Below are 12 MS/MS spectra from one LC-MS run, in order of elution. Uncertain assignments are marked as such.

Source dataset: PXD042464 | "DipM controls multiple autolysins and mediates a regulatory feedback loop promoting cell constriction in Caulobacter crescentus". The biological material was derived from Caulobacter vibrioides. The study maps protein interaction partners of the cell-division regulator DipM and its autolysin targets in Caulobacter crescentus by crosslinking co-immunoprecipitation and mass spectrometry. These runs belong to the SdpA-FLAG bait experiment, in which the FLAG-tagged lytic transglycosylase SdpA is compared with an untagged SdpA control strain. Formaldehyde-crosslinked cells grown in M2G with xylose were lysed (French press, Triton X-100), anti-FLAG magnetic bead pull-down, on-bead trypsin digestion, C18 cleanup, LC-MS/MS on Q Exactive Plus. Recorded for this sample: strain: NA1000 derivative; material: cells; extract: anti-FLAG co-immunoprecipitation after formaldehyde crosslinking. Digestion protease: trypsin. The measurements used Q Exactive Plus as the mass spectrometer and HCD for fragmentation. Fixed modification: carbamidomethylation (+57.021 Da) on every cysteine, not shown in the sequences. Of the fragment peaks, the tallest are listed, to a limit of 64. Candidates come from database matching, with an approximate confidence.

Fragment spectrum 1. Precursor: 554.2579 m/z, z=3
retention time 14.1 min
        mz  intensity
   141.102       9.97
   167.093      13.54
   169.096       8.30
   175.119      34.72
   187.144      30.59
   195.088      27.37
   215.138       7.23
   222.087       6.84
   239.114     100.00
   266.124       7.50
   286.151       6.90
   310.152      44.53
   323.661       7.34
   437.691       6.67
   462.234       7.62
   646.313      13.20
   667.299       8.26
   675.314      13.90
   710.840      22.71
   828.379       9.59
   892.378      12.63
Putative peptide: none found

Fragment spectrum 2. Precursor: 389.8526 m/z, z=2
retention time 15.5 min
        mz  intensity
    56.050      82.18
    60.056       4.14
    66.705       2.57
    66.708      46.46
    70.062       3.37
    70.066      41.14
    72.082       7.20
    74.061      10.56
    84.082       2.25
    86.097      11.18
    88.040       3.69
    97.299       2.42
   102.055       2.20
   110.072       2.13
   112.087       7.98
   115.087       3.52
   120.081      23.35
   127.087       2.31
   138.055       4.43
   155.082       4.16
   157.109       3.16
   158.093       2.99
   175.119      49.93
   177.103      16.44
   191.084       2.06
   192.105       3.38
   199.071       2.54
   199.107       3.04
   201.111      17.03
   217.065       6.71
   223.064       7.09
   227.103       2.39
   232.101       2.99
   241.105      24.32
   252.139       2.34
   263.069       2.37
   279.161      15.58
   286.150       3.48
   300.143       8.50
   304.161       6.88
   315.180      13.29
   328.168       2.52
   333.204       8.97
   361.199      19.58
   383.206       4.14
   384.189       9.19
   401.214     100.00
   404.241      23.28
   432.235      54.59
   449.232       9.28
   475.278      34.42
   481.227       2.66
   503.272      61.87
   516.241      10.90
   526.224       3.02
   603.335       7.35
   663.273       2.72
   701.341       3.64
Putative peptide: no reliable match
Several fragments fit a peptide of similar m/z: RGFAAM(+15.99)DPER, charge 3, m/z 389.18; its peaks: 175.119 y1+ | 304.161 y2+ | 361.199 b3+ | 401.214 y3+ | 432.235 b4+ | 503.272 b5+ | 516.241 y4+ | 663.273 y5+

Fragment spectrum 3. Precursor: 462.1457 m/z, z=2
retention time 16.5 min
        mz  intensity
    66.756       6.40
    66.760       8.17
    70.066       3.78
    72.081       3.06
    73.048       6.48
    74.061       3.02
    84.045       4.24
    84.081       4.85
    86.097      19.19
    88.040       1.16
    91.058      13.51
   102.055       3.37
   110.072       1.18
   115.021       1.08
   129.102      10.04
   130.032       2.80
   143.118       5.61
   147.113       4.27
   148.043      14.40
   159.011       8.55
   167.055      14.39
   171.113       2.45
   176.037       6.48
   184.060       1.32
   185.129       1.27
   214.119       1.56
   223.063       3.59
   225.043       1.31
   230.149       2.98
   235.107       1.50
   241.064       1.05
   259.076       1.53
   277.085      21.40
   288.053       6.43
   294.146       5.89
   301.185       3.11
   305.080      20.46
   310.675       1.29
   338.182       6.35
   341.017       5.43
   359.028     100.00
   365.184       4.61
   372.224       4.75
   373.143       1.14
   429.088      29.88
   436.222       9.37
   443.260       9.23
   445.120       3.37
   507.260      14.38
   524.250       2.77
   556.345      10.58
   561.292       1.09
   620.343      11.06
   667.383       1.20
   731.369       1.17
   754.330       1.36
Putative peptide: no reliable match

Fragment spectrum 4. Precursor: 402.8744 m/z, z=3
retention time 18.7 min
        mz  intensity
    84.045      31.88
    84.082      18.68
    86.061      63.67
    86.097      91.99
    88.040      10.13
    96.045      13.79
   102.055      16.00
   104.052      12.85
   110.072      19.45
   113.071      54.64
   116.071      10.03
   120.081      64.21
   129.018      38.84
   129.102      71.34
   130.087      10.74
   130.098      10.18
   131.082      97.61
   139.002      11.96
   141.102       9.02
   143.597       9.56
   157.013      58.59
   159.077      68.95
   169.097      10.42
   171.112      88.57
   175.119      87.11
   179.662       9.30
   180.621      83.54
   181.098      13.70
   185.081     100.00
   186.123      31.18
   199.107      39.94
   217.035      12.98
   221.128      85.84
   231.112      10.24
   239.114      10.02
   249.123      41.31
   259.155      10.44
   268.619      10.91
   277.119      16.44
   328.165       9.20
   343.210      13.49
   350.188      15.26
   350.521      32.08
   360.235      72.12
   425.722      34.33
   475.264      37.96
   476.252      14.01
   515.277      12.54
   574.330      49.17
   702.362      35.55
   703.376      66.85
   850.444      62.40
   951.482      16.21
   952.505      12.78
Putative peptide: none found

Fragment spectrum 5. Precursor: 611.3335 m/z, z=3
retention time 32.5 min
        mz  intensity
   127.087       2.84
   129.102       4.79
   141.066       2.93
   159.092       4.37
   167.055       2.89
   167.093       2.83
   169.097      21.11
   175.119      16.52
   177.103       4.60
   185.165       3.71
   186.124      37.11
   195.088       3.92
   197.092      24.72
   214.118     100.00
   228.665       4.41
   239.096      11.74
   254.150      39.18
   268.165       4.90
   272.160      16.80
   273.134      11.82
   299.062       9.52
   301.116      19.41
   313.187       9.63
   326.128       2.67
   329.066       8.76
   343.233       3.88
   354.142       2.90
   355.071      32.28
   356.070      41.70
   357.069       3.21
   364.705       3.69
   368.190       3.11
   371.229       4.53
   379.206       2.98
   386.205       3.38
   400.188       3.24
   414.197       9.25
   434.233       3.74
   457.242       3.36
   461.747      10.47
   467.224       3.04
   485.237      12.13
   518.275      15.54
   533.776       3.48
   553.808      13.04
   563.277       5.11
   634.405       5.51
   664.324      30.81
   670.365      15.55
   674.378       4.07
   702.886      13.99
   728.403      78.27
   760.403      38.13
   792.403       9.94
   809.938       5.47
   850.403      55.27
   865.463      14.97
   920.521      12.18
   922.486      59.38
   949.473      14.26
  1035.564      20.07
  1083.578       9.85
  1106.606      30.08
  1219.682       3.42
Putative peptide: none found

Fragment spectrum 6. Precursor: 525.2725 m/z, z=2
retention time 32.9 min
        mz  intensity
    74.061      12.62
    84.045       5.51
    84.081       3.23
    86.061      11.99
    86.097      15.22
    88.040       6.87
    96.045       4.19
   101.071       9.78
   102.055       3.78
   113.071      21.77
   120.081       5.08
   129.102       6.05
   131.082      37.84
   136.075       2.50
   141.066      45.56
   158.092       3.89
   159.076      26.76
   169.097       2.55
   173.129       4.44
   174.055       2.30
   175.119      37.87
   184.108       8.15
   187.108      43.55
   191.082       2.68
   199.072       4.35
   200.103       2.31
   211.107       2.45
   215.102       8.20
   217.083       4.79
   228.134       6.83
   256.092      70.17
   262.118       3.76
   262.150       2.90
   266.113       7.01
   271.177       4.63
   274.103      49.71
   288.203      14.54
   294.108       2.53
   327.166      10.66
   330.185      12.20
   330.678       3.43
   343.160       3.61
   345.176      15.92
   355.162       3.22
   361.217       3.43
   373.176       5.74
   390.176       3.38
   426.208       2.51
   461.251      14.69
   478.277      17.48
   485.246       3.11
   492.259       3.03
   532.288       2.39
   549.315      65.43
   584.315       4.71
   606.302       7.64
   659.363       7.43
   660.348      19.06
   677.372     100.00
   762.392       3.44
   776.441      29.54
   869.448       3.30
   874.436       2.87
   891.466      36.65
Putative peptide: unassigned
Several fragments fit a peptide of similar m/z: DNRVVVEGVNMVSR, charge 3, m/z 525.28; its peaks: 175.119 y1+ | 262.150 y2+ | 361.217 y3+ | 485.246 b4+ | 492.259 y4+ | 584.315 b5+ | 606.302 y5+ | 762.392 y7+ | 869.448 b8+

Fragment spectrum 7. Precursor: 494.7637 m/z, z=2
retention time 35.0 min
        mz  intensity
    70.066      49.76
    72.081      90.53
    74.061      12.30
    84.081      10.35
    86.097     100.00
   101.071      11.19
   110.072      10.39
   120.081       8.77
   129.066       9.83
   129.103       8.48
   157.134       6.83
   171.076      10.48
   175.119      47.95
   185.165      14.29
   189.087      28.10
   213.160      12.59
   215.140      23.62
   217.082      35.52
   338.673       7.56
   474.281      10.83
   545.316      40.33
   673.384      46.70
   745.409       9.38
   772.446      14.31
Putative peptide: no reliable match

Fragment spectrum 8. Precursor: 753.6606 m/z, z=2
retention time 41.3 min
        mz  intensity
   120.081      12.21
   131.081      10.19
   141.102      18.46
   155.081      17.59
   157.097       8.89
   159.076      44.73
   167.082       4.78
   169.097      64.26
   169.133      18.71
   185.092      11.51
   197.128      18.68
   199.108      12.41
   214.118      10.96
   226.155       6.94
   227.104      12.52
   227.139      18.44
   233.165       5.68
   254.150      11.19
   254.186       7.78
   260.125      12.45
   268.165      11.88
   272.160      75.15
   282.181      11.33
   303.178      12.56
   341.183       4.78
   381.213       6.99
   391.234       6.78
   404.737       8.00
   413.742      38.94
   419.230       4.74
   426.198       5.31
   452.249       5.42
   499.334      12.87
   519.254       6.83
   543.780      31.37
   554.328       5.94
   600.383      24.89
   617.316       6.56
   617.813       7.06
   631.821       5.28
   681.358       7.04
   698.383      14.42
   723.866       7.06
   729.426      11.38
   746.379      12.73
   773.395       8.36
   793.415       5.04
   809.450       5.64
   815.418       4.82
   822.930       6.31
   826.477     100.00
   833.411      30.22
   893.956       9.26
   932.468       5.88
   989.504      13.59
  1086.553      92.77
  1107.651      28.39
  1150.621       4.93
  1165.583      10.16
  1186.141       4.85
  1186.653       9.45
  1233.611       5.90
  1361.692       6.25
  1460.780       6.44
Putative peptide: not identified
Several fragments fit a peptide of similar m/z: SALFPGVSGAVSEQR, charge 2, m/z 752.89; its peaks: 159.076 b2+ | 272.160 b3+ | 303.178 y2+ | 419.230 b4+ | 519.254 y4+ | 746.379 y7+ | 833.411 y8+ | 989.504 y10+ | 1086.553 y11+

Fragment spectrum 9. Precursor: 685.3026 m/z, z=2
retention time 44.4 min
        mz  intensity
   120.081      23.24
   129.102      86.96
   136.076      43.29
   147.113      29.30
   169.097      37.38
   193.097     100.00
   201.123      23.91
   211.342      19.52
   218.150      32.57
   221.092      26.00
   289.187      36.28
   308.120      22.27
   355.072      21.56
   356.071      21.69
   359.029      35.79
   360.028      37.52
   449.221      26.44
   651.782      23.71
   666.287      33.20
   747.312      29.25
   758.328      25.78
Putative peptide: no confident match

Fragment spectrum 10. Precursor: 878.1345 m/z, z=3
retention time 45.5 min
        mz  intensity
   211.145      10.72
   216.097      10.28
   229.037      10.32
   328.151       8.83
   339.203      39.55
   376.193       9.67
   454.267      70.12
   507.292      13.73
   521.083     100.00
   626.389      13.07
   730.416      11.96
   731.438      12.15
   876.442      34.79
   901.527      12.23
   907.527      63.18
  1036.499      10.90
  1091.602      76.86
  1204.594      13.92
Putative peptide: unassigned

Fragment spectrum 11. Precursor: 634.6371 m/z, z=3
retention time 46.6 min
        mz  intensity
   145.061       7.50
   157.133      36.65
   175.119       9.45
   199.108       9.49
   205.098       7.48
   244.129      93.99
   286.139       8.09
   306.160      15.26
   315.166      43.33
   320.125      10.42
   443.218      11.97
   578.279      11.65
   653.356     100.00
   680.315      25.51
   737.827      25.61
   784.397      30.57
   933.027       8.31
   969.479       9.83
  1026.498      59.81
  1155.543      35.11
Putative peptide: not identified

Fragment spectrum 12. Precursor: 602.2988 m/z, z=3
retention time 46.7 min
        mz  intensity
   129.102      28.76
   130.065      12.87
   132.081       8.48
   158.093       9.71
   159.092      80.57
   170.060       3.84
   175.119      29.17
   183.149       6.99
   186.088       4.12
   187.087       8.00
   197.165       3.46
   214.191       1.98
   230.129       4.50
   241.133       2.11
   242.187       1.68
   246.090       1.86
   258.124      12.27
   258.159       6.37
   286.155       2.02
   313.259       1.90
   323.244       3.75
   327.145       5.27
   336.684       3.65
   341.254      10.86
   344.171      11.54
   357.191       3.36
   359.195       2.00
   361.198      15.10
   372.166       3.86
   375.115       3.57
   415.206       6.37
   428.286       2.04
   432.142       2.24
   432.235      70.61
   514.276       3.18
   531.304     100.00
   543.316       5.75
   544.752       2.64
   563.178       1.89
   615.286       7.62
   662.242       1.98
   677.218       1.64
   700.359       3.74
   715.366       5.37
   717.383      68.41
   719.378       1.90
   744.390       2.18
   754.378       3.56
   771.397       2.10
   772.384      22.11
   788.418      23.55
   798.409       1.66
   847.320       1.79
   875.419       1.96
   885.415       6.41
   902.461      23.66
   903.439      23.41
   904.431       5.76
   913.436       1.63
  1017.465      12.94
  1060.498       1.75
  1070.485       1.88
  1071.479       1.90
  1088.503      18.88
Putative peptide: unassigned
Several fragments fit a peptide of similar m/z: KIVSDGNGMNAWVAWR, charge 3, m/z 601.97; its peaks: 175.119 y1+ | 242.187 b2+ | 341.254 b3+ | 361.198 y2+ | 428.286 b4+ | 432.235 y3+ | 531.304 y4+ | 543.316 b5+ | 717.383 y5+ | 771.397 b8+ | 788.418 y6+ | 902.461 y7+